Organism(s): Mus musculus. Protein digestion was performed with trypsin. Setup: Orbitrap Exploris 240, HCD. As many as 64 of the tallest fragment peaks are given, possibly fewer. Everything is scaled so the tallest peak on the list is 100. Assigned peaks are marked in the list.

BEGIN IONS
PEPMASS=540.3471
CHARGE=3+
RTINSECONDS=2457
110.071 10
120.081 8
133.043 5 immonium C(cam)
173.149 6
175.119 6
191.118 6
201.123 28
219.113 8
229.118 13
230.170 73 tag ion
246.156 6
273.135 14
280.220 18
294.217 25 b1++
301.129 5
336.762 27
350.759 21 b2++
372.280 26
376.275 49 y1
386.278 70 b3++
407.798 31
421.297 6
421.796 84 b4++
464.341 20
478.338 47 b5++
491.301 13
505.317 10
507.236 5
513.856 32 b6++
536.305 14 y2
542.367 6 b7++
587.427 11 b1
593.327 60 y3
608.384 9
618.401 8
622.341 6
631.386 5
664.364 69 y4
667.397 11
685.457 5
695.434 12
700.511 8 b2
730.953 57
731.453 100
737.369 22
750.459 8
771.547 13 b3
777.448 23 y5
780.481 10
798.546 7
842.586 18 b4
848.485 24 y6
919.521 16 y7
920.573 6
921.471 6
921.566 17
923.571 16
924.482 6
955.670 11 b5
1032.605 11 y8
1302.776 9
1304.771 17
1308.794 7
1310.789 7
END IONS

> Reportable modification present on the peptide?
Yes; a TMT 6/10/11-plex tag on the N-terminus, a TMT 6/10/11-plex tag on K1, carbamidomethylation on C8 and a TMT 6/10/11-plex tag on K9.

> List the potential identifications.
(+229.16)-K(+229.16)IAALAGC(+57.02)K(+229.16) (99%)

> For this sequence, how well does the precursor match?
The expected m/z is 540.3476, making the error -0.9 ppm.

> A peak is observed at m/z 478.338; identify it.
Identity of m/z 478.338: b5++ - the first 5 residues (KIAAL), charge 2+.